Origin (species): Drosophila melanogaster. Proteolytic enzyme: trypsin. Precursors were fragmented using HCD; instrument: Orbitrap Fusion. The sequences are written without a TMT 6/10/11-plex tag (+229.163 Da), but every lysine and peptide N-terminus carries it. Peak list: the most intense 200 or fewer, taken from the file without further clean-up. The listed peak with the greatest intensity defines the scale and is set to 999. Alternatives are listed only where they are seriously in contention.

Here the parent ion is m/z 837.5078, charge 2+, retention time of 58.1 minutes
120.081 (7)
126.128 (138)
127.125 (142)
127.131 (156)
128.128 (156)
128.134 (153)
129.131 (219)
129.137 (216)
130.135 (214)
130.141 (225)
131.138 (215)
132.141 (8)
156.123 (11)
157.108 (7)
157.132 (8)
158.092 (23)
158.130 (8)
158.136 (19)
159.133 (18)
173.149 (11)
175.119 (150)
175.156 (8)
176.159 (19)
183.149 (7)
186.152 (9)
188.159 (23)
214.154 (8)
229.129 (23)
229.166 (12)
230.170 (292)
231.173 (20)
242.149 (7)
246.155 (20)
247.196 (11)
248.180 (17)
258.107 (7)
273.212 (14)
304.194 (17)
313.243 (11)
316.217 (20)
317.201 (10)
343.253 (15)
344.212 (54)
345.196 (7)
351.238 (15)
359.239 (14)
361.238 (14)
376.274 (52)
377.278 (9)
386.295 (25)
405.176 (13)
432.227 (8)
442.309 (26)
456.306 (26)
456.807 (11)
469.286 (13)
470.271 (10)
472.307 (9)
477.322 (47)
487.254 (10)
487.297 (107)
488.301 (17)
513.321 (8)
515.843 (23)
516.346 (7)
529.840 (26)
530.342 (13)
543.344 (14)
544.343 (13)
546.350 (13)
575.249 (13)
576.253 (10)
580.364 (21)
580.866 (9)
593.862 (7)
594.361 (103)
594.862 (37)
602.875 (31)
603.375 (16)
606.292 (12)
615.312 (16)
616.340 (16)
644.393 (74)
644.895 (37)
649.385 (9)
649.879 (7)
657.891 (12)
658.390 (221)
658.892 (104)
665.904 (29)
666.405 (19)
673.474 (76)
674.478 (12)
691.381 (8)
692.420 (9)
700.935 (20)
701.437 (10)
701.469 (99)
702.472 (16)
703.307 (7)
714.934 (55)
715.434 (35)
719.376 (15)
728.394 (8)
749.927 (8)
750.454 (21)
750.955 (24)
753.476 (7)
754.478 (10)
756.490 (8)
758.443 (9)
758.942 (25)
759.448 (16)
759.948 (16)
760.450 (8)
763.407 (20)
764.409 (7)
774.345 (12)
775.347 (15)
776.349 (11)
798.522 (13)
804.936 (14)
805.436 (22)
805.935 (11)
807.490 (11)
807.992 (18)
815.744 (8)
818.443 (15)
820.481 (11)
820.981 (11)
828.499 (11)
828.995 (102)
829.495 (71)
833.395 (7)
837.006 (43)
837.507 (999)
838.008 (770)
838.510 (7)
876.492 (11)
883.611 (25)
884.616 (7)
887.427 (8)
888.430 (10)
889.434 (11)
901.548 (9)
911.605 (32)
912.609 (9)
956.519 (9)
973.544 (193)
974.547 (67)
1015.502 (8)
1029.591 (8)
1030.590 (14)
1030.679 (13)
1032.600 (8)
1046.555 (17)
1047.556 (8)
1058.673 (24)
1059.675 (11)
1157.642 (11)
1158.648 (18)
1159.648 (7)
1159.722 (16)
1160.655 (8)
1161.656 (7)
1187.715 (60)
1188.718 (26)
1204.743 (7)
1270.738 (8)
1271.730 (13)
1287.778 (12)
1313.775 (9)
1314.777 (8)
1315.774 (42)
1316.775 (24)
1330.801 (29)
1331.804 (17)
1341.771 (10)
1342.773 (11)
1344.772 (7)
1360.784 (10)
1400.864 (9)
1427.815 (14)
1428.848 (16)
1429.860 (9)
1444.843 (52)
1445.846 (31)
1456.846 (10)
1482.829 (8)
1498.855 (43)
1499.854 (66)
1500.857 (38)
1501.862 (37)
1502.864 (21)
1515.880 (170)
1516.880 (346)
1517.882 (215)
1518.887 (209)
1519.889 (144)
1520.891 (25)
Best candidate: NKPIFEQIAR
Chance of being right: 99%
Modified residues: only the fixed ones | Chemical formula: C71[13C]8H130N18[15N]2O19 | Calculated mass: 1673.0030 Da | Mass error: -1.2 ppm | Share of listed intensity explained: 69% | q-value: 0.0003 | Source protein: Tiggrin (Tig, Q9VMD9) | Taxon: Drosophila melanogaster | Observed mass: 1673.001 Da
Peak labels: 120.081: imm(F) | 126.128: reporter ion | 127.125: reporter ion | 127.131: reporter ion | 128.128: reporter ion | 128.134: reporter ion | 129.131: reporter ion | 129.137: reporter ion | 130.135: reporter ion | 130.141: reporter ion | 131.138: reporter ion | 132.141: reporter ion 13C | 157.108: y1-H2O | 158.092: y1-NH3 | 175.119: y1 | 214.154: internal-QI-CO | 229.129: y2-NH3 | 230.170: tag ion | 231.173: tag ion 13C | 242.149: internal-QI | 246.155: y2 | 258.107: internal-EQ | 316.217: a1 | 344.212: b1 | 359.239: y3 | 405.176: internal-FEQ | 469.286: y4-H2O | 470.271: y4-NH3 | 487.254: internal-PIFE | 487.297: y4 | 488.301: y4 13C | 529.840: b5²⁺ | 530.342: b5²⁺ 13C | 594.361: b6²⁺ | 594.862: b6²⁺ 13C | 615.312: internal-PIFEQ | 616.340: y5 | 649.385: b7-H2O²⁺ | 658.390: b7²⁺ | 658.892: b7²⁺ 13C | 665.904: y9²⁺ | 666.405: y9²⁺ 13C | 673.474: a2 | 674.478: a2 13C | 701.469: b2 | 702.472: b2 13C | 714.934: b8²⁺ | 715.434: b8²⁺ 13C | 728.394: internal-PIFEQI | 750.454: b9²⁺ | 750.955: b9²⁺ 13C | 763.407: y6 | 764.409: y6 13C | 798.522: b3 | 828.499: p-H2O²⁺ | 828.995: p-NH3²⁺ | 829.495: p-NH3²⁺ 13C | 837.507: p²⁺ | 838.008: p²⁺ 13C | 838.510: p²⁺ 13C2 | 876.492: y7 | 883.611: a4 | 884.616: a4 13C | 911.605: b4 | 912.609: b4 13C | 956.519: y8-NH3 | 973.544: y8 | 974.547: y8 13C | 1030.679: a5 | 1058.673: b5 | 1059.675: b5 13C | 1159.722: a6 | 1187.715: b6 | 1188.718: b6 13C | 1287.778: a7 | 1313.775: y9-NH3 | 1314.777: y9-NH3 13C | 1315.774: b7 | 1316.775: b7 13C | 1330.801: y9 | 1331.804: y9 13C | 1400.864: a8 | 1428.848: b8 | 1429.860: b8 13C